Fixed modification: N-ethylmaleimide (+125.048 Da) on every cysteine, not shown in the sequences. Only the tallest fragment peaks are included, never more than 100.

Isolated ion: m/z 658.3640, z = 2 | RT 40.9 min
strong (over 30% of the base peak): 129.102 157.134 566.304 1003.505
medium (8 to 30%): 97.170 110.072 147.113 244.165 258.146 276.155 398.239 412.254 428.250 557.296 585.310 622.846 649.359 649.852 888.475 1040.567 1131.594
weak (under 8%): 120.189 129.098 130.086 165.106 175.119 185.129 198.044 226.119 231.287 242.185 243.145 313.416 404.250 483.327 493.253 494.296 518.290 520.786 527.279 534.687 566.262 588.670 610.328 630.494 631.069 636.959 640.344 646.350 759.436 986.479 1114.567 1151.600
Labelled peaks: 129.10 = y1-H2O; 130.09 = y1-NH3; 147.11 = y1; 157.13 = a2; 185.13 = b2; 242.19 = int. LK; 243.15 = int. NK; 258.15 = y2-H2O; 276.16 = y2; 404.25 = y3; 428.25 = b4; 493.25 = y8-H2O++; 518.29 = y4; 520.79 = b9++; 557.30 = b5; 566.30 = y9++; 585.31 = b10++; 622.85 = y10++; 646.35 = y5; 649.36 = parent-H2O++; 649.85 = parent-NH3++; 759.44 = y6; 888.48 = y7; 986.48 = y8-NH3; 1003.51 = y8; 1040.57 = b9; 1114.57 = y9-NH3; 1131.59 = y9; 1151.60 = b10-H2O
Call: ALKDELQNKEK
Confidence: 99%
Chemical formula: C56H98N16O20; Share of listed intensity explained: 75%; Cleavages seen: 10 of 10; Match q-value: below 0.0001; Source protein: Kinesin-like protein Klp61F (Klp61F, P46863); Location: 425-435; Species: Drosophila melanogaster; Observed mass: 1314.713 Da; Stretches of unproven order: none

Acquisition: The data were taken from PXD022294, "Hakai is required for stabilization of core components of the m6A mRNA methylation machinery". Source species: Drosophila melanogaster. Conditions of this sample: strain: S2R+; material: cells; genotype: control knockdown (lacZ dsRNA). Protein cleavage by trypsin. The measurements used Q Exactive Plus as the mass spectrometer and HCD for fragmentation.